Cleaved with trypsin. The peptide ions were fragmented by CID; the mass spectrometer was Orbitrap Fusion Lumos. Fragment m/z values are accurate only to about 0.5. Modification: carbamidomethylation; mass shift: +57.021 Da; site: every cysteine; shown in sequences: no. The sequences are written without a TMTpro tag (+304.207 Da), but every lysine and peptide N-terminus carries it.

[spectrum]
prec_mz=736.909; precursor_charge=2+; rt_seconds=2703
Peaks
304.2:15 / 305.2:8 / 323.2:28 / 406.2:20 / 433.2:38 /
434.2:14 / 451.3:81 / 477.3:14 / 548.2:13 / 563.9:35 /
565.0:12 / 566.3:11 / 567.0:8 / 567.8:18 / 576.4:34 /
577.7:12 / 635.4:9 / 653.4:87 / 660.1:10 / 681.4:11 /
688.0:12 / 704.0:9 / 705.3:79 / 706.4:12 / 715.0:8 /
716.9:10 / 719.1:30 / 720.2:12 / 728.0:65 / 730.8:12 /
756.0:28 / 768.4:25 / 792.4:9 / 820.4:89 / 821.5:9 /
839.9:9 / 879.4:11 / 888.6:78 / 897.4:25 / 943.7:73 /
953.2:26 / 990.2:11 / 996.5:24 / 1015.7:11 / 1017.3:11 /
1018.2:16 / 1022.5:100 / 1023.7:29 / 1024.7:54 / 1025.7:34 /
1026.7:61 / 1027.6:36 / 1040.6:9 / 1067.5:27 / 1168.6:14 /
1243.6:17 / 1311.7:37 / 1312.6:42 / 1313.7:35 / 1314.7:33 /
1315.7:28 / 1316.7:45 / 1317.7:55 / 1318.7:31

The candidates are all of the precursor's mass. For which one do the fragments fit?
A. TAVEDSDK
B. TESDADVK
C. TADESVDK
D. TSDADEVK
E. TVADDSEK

The answer is A, TAVEDSDK. How many b and y ions does each candidate match? 13 for A, 4 for B, 7 for C, 5 for D and 6 for E.

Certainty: 0.99
Assigned peaks:
m/z 406.2: b1
m/z 451.3: y1
m/z 477.3: b2
m/z 548.2: y2-H2O or a3
m/z 566.3: y2
m/z 576.4: b3
m/z 635.4: y3-H2O
m/z 653.4: y3
m/z 705.3: b4
m/z 706.4: b4 13C
m/z 728.0: p-H2O^2
m/z 768.4: y4
m/z 792.4: a5
m/z 820.4: b5
m/z 821.5: b5 13C
m/z 879.4: y5-H2O or a6
m/z 897.4: y5
m/z 996.5: y6
m/z 1022.5: b7
m/z 1023.7: b7 13C
m/z 1067.5: y7